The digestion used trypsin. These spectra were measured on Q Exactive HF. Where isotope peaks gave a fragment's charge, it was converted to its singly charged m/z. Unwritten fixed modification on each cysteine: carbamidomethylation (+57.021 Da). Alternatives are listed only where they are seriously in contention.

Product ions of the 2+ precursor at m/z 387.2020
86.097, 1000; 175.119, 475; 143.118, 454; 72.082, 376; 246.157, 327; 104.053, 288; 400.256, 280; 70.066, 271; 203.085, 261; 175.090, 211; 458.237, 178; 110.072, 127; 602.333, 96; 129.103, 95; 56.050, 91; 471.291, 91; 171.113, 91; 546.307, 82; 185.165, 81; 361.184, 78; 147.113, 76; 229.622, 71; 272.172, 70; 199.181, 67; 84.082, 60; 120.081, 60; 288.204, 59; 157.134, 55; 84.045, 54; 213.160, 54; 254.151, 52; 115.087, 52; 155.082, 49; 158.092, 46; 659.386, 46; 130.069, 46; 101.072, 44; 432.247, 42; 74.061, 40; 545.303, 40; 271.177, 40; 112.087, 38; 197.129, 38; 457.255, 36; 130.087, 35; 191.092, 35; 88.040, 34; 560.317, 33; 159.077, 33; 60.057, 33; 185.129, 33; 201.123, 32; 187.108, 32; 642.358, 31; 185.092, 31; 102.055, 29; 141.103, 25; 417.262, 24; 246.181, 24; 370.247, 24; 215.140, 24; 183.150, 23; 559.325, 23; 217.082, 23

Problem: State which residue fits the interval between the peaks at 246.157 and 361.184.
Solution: The residue mass of asparagine (N) with deamidation is 115.027, which matches the gap of 115.027.

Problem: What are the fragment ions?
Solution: y1 175.119, y2 246.157, y3 361.184, y4 458.237, y4(2+) 229.622, y6 642.358, b2 203.085, y1-NH3 158.092, a2 175.090, int(AL-CO) 157.134, int(AL) 185.129, Imm-P 70.066, Imm-L/I 86.097, Imm-M 104.053, Imm-R-NH3 112.087

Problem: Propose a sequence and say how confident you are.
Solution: MALPN[Deamidated]AR
ID confidence: high

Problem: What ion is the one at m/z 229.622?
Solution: m/z 229.622 is assigned as y4(2+), that is, the last 4 residues (PNAR), charge 2+.

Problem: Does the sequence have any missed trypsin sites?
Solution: No missed sites.

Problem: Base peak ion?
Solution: m/z 86.097 is Imm-L/I: the immonium ion of leucine or isoleucine.

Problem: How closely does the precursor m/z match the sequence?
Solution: Calculated m/z 387.2024 implies an error of -0.9 ppm.